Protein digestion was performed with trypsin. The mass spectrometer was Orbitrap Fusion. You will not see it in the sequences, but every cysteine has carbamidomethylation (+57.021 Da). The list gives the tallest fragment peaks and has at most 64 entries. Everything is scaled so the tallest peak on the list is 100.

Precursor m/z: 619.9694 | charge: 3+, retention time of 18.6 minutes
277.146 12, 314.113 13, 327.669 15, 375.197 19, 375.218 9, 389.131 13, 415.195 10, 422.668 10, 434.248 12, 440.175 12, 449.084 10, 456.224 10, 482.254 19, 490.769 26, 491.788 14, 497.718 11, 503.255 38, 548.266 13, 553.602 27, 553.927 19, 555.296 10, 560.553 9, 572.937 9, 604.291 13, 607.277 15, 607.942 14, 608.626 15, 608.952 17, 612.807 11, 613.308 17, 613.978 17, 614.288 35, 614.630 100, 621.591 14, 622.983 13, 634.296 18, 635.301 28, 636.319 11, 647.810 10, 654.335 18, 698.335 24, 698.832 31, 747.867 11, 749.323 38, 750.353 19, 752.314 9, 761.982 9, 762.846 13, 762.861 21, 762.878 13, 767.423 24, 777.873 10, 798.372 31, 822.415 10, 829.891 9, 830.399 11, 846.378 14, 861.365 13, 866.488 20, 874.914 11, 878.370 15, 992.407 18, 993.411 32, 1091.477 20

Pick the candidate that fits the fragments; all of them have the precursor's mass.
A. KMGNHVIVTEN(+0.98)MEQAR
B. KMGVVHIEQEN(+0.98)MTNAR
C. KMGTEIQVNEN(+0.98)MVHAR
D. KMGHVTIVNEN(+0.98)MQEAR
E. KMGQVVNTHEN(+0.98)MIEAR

Option D: KMGHVTIVNEN(+0.98)MQEAR. Per candidate, the matched b and y ions number 7 for A, 0 for B, 0 for C, 15 for D and 1 for E.

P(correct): 0.99
Peak annotations: 277.146 (b5²⁺) | 327.669 (b6²⁺) | 375.197 (y3) | 482.254 (b9-NH3²⁺) | 490.769 (b9²⁺) | 503.255 (y4) | 555.296 (b10²⁺) | 604.291 (b11-NH3²⁺) | 612.807 (b11²⁺) | 614.288 (precursor-NH3³⁺) | 634.296 (y5) | 636.319 (b6-H2O) | 654.335 (b6) | 749.323 (y6) | 762.861 (y13-NH3²⁺) | 767.423 (b7) | 866.488 (b8) | 878.370 (y7) | 992.407 (y8) | 1091.477 (y9)